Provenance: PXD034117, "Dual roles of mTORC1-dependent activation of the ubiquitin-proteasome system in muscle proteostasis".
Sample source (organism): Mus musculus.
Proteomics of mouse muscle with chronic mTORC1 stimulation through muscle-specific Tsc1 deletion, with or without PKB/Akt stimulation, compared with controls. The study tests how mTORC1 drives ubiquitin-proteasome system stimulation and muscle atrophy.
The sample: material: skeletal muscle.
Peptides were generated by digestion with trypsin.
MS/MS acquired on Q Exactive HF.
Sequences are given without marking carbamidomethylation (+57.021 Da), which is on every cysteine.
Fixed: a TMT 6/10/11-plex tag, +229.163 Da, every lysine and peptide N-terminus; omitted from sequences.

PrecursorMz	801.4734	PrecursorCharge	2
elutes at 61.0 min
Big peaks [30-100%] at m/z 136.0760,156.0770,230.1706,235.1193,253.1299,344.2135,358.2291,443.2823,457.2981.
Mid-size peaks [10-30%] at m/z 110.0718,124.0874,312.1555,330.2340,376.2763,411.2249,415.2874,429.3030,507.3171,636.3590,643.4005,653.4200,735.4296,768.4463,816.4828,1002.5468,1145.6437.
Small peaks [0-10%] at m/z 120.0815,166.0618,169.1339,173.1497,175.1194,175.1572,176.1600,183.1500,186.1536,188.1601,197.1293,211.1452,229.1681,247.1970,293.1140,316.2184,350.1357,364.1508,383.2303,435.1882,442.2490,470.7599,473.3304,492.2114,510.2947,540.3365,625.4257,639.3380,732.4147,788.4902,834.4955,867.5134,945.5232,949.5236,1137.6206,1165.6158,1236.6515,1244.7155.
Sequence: QVPVDVVEMK
ID confidence: very high, 99%
Alternative assignments: none in contention
Elemental formula: C66[13C]8H126N14[15N]2O20S; Calculated monoisotopic mass: 1600.9264 Da; Cleavages seen: 8 of 9; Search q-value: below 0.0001; Protein match: Eukaryotic translation initiation factor 3 subunit B (Eif3b, Q8JZQ9); Location: 542-551; Observed mass: 1600.932 Da; Order not fixed by the main ion series: P3-V4
Ion assignments:
cleaved tag 230.1706
internal-PVD 312.1555
a1 330.2340
b1 358.2291
y1 376.2763
internal-VPVD 411.2249
a2 429.3030
b2 457.2981
y2 507.3171
internal-PVDVV 510.2947
a4 625.4257
y3 636.3590
internal-PVDVVE 639.3380
b4 653.4200
y4 735.4296
b5 768.4463
y5-H2O 816.4828
y5 834.4955
b6 867.5134
y6 949.5236
y8 1145.6437
y9 1244.7155